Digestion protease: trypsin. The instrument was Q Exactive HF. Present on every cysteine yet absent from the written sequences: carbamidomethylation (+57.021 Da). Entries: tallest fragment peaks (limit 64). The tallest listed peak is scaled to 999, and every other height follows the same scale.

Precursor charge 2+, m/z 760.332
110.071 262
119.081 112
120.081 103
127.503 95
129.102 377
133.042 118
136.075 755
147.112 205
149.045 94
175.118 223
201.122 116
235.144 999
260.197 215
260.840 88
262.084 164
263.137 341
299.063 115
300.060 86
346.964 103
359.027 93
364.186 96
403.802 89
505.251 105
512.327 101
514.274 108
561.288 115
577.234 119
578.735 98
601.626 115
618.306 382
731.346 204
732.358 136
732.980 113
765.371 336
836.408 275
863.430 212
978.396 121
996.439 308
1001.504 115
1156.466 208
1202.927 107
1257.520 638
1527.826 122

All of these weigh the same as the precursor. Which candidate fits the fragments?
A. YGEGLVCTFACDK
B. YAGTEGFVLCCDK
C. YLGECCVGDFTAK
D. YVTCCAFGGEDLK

YVTCCAFGGEDLK, option D.

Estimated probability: 0.99
Explained peaks: 147.112 [y1 +K]; 260.197 [y2 +L]; 561.288 [y5 +GED]; 618.306 [y6 +G]; 765.371 [y7 +F]; 836.408 [y8 +A]; 996.439 [y9 +C]; 1156.466 [y10 +C]; 578.735 [y10++]; 1257.520 [y11 +T]; 263.137 [b2 +YV]; 364.186 [b3 +T]; 129.102 [y1-H2O]; 235.144 [a2]; 201.122 [VT internal]; 262.084 [TC internal]; 120.081 [Imm-F]; 133.042 [Imm-C(cam)]; 136.075 [Imm-Y]